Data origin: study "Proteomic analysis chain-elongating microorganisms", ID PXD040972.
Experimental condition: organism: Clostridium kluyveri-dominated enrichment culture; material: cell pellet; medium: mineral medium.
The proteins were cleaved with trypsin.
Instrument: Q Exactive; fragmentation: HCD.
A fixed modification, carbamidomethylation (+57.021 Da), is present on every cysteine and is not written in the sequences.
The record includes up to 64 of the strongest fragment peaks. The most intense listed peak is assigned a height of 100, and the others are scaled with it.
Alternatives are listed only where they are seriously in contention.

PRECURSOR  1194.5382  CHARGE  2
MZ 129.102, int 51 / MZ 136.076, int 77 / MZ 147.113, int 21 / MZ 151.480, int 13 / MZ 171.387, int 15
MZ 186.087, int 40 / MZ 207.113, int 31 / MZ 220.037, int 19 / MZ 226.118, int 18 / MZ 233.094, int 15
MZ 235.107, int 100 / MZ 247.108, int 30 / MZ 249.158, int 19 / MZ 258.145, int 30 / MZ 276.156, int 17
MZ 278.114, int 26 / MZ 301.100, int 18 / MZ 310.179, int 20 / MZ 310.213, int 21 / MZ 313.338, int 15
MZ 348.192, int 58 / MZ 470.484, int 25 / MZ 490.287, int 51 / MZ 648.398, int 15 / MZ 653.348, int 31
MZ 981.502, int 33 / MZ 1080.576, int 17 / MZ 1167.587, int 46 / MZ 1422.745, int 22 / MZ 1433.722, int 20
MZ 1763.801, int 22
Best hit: YAIYNSSCDFSVDNVYTIEK - very strong
Modifications: only the fixed ones
Formula: C106H154N24O37S
Calculated mass: 2387.0627 Da
Matched intensity: 65%
Backbone bonds with an ion: 10 of 19
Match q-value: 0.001
Fragment matches: 129.102 = y1-H2O+, 136.076 = Imm-Y, 147.113 = y1+, 207.113 = a2+, 235.107 = b2+, 258.145 = y2-H2O+, 276.156 = y2+, 278.114 = int(YN), 348.192 = b3+, 490.287 = y4+, 653.348 = y5+, 981.502 = y8+, 1080.576 = y9+, 1167.587 = y10+, 1763.801 = y15+